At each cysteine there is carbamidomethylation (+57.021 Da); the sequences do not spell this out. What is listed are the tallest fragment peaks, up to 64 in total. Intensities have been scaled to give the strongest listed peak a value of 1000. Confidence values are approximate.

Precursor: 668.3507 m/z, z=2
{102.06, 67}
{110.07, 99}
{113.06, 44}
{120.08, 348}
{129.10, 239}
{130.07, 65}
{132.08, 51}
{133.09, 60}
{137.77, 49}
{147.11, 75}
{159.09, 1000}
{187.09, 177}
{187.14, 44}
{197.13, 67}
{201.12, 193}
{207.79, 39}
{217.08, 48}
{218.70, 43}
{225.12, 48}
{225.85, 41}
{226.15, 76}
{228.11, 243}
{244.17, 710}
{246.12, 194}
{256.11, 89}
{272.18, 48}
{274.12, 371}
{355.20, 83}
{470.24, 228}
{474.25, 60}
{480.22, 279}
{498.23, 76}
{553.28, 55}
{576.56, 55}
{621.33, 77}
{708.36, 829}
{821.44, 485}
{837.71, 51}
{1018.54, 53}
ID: QISWISFTEPK (prob. 98%)
Molecular formula: C63H94N14O18; Calculated monoisotopic mass: 1334.6871 Da; Matched intensity: 72%; Cleavages seen: 5 of 10; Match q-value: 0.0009; Order taken from the database: Q1-W4, F7-E9
Assignments: 159.09 Imm-W, 708.36 y6, 244.17 y2, 821.44 y7, 274.12 SW internal, 120.08 Imm-F, 129.10 y1-H2O, 246.12 SW-CO internal, 201.12 IS internal, 256.11 SW-H2O internal, 355.20 y3-H2O, 621.33 y5, 498.23 b4-NH3, 226.15 y2-H2O, 147.11 y1, 102.06 Imm-E, 225.12 b2-NH3

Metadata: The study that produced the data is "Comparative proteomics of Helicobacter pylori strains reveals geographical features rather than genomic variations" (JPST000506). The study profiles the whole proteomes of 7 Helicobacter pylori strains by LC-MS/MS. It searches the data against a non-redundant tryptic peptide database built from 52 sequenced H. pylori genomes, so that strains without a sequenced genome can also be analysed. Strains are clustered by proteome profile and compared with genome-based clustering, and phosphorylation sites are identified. Digestion: trypsin.